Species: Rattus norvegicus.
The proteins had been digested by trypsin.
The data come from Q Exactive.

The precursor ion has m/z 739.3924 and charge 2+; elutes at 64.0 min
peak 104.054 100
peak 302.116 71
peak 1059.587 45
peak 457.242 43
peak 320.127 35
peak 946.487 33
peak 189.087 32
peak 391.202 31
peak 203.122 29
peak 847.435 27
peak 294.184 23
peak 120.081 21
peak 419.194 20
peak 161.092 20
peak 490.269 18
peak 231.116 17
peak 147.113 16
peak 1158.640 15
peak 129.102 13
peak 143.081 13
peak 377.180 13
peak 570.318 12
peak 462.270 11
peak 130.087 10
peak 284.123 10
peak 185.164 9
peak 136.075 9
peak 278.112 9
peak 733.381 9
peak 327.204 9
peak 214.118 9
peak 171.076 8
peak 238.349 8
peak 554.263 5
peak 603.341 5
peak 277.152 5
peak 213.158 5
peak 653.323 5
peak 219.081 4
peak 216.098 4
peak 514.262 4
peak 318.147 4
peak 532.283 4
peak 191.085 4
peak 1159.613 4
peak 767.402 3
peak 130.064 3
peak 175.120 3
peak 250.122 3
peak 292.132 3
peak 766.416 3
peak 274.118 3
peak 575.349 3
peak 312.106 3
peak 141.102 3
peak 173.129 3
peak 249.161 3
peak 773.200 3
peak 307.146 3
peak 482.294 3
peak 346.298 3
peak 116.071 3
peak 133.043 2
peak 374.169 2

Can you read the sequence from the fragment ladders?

The neutral mass calculated from the precursor m/z 739.3924 and charge 2+ is 1476.770 Da.

Here is the y series, read from the C-terminus and starting from water plus a proton (19.018):
y1 147.113: +128.095 = K
y2 294.184: +147.071 = F
y3 457.242: +163.058 = Y
y4 570.318: +113.076 = L/I
y5 733.381: +163.063 = Y
y6 847.435: +114.054 = N
y7 946.487: +99.052 = V
y8 1059.587: +113.100 = L/I
y9 1158.640: +99.053 = V
Last y -> MH+ (whole peptide): 319.14 = an unread stretch

Reading the b ions from the N-terminus, with a proton (1.007) as the start:
b2 189.087: +188.080 = possibly G + M, or S + T
b3 320.127: +131.040 = M
b4 419.194: +99.067 = V
b5 532.283: +113.089 = L/I

From these steps alone: <188.080>MVLVNYLYFK. L stands for leucine or isoleucine, which have the same mass.

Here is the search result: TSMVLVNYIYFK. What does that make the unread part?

TS accounts for the 188.080 gap (calc. 188.080).
Its calculated mass is 1476.769 Da, and the precursor gives 1476.770.

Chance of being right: 0.99
Marked peaks:
y1: 147.11
y2: 294.18
y3: 457.24
y4: 570.32
y5: 733.38
y6: 847.44
y7: 946.49
y8: 1059.59
y9: 1158.64
b2: 189.09
b3: 320.13
b4: 419.19
b5: 532.28
y1-H2O: 129.10
y1-NH3: 130.09
y2-NH3: 277.15
b2-H2O: 171.08
b3-H2O: 302.12
b5-H2O: 514.26
a2: 161.09
a3: 292.13
a4: 391.20
int VL-CO: 185.16
int SM-CO: 191.09
int MV-CO: 203.12
int VL: 213.16
int VN: 214.12
int SM: 219.08
int MV: 231.12
int NY: 278.11
int SMV: 318.15
int LVN: 327.20
int VNY: 377.18
int LVNY: 490.27
int NYIY: 554.26
immonium M: 104.05
immonium F: 120.08
immonium Y: 136.08